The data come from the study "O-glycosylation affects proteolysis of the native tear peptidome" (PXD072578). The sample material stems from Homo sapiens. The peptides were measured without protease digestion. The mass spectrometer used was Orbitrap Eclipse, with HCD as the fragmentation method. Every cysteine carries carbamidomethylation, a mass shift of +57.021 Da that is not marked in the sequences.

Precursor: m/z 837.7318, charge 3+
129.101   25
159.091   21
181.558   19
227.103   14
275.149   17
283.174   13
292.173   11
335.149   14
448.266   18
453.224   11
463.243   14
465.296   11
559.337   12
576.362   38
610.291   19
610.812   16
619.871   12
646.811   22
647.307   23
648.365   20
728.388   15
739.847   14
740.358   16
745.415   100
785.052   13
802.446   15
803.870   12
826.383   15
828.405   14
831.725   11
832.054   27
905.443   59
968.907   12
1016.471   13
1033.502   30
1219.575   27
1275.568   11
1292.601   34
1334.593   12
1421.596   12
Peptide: RYKKPECQSDWQCPGKKRC
Probability correct: 0.99
Molecular formula: C105H167N35O31S3; Calculated monoisotopic mass: 2510.1729 Da; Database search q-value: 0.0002; Organism: Homo sapiens
Interpreted peaks:
mz,ion
335.15,y2
463.24,y3
648.37,y5
745.42,y6
905.44,y7
453.22,y7²⁺
1033.50,y8
1219.58,y9
610.29,y9²⁺
1334.59,y10
448.27,b3
576.36,b4
802.45,b6
1292.60,b10
646.81,b10²⁺
739.85,b11²⁺
803.87,b12²⁺
728.39,y6-NH3
1016.47,y8-NH3
559.34,b4-NH3
1275.57,b10-NH3
292.17,a2
831.73,precursor-H2O³⁺
832.05,precursor-NH3³⁺
227.10,internal PE
283.17,internal PGK
159.09,immonium W